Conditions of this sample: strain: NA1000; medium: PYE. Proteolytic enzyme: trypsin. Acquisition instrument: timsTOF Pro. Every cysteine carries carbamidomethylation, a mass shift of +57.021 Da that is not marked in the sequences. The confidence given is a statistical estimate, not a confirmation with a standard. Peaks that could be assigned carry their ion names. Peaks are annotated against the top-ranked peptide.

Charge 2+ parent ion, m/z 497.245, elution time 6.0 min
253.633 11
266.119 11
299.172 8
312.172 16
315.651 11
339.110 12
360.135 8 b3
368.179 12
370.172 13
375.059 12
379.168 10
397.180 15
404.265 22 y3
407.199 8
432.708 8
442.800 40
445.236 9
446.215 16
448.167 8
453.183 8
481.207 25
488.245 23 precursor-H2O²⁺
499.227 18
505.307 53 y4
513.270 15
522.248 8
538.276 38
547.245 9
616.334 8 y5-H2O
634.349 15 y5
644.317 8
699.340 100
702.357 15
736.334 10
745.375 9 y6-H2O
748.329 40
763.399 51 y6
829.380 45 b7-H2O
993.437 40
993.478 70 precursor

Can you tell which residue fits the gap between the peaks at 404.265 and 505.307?
For a gap of 101.042, the match is threonine (T), with residue mass 101.048.

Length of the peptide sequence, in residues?
Residue count: 8.

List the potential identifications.
TEEETTRK - confident

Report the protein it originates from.
Elongation factor G (fusA, B8H414), residues 295 to 302.

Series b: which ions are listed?
b3.